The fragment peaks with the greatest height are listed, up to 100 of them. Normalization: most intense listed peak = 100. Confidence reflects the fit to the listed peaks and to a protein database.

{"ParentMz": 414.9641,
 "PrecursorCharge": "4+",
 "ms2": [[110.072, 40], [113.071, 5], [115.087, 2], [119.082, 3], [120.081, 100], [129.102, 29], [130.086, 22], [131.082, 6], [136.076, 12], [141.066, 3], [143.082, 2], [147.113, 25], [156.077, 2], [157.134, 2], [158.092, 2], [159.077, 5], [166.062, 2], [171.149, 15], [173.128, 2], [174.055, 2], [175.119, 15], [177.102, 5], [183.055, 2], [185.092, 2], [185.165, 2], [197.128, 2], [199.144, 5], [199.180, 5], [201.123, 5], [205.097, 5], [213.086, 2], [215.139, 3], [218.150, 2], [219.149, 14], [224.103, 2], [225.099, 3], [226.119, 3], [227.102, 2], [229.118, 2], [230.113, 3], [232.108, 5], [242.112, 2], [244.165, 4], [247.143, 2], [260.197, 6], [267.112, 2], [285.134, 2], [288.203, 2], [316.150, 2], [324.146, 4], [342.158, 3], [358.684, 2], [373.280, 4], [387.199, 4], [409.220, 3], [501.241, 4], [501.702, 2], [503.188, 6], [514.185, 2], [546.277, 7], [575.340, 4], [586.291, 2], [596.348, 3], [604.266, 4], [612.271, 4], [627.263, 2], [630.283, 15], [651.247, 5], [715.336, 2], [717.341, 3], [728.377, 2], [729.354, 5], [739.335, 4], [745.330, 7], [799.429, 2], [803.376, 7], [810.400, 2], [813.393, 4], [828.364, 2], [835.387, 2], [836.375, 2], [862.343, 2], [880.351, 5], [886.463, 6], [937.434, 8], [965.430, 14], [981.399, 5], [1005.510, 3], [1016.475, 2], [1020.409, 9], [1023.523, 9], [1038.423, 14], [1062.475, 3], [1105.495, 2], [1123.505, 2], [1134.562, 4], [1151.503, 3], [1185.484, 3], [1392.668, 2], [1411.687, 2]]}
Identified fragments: immonium H = 110.072; immonium F = 120.081; y1-H2O = 129.102; y1-NH3 = 130.086; internal-GT-CO = 131.082; internal-GT-H2O = 141.066; y1 = 147.113; internal-GT = 159.077; internal-FG-CO = 177.102; internal-DL-CO = 201.123; internal-FG = 205.097; a2 = 219.149; internal-HS = 225.099; internal-DL = 229.118; internal-TQ = 230.113; b2 = 247.143; y2 = 260.197; internal-SDL = 316.150; y3 = 373.280; b4-H2O = 387.199; y5 = 575.340; y7 = 799.429; y8 = 886.463; y9-H2O = 1005.510; y9 = 1023.523; y10-NH3 = 1134.562
Best match: VFGTTQHSSHSDLLK [99%]
Modified residues: none; Molecular formula: C72H113N21O24; Error: +0.3 ppm; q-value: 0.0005; Observed mass: 1655.827 Da; Termini: one end was not made by the enzyme; Order not fixed by the main ion series: V1-F2, G3-Q6, S9-H10, S11-D12

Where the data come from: The study covers Spodoptera frugiperda and Trichoplusia ni. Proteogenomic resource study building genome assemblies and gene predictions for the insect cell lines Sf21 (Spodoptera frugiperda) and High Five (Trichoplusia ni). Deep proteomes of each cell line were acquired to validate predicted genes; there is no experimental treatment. Experimental condition: strain: Sf21; material: cells; extract: tryptic peptides, high pH reversed-phase prefractionated; method: MaxQuant Andromeda peak list, HCD FTMS. enzyme=trypsin. Charge deconvolution was applied to those fragments whose charge was readable.